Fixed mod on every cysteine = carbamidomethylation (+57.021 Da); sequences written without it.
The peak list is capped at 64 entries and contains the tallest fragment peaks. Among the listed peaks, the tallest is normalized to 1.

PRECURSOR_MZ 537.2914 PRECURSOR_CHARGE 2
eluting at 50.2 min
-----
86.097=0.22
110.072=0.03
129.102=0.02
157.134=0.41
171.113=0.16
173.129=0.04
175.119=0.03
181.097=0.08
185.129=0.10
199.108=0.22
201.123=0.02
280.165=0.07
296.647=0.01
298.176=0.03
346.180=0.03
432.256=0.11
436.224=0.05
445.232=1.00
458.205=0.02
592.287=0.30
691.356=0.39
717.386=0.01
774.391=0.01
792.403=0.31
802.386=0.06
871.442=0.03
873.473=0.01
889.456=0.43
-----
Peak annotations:
- y1, 175.12
- y4, 432.26
- y5, 592.29
- y5++, 296.65
- y6, 691.36
- y6++, 346.18
- y7, 792.40
- y8, 889.46
- y8++, 445.23
- b2, 185.13
- y7-H2O, 774.39
- y8-H2O, 871.44
- y8-H2O++, 436.22
- a2, 157.13
- int PT-CO, 171.11
- int TV-CO, 173.13
- int PT-H2O, 181.10
- int PT, 199.11
- int TV, 201.12
- int PTV-H2O, 280.17
- int PTV, 298.18
- int PTVC, 458.21
- immonium L/I, 86.10
Rank 1: AIPTVCGSLR
Match confidence: firm
Molecular formula: C45H80N14O14S | Explained intensity: 97% | Bond coverage: 6 of 9 | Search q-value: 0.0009 | Precursor neutral mass: 1072.568 Da | Order not shown by the fragments: A1-I2, G7-L9

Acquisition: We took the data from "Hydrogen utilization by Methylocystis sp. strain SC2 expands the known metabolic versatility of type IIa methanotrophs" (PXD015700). Species of origin: Methylocystis hydrogenophila. The sample: strain: SC2; material: cells. Proteolysis was carried out with trypsin. Instrument for these spectra: Q Exactive.